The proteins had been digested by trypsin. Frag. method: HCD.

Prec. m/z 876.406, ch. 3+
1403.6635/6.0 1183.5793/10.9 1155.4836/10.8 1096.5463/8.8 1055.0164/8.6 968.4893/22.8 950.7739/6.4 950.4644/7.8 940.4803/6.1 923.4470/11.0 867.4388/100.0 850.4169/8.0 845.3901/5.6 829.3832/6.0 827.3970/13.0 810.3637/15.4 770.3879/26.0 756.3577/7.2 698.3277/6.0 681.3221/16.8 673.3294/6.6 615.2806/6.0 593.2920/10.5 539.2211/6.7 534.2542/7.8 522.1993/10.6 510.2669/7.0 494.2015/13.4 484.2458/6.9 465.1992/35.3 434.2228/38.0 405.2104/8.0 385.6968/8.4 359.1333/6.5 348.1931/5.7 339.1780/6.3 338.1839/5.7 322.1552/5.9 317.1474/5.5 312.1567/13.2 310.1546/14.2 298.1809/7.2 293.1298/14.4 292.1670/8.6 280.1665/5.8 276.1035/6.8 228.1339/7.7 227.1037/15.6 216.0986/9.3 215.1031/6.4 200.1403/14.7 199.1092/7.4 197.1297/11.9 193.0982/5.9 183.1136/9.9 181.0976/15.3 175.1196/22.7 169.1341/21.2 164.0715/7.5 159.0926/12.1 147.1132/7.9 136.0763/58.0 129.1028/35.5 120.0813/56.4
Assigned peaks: 175.12 y1 +R, 338.18 y2 +Y, 510.27 y4 +AT, 673.33 y5 +Y, 770.39 y6 +P, 385.70 y6^2, 867.44 y7 +P, 434.22 y7^2, 968.49 y8 +T, 1096.55 y9 +Q, 1183.58 y10 +S, 1403.66 y12 +GY, 215.10 b2 +VD, 312.16 b3 +P, 829.38 b8, 850.42 y7-NH3, 169.13 internal PV-CO, 181.10 internal TP-H2O, 197.13 internal PV, 199.11 internal TP, 216.10 internal SQ, 317.15 internal SQT, 484.25 internal PVTGE, 615.28 internal PVTGEM, 120.08 immonium F, 136.08 immonium Y
Top candidate: VDPVTGEMFTFGYSQTPPYATYR (confidence 0.99)
Modified residues: none
Chemical formula: C121H171N27O37S
Calculated monoisotopic mass: 2626.2050 Da
Matched intensity: 55%
Bonds covered: 13 of 22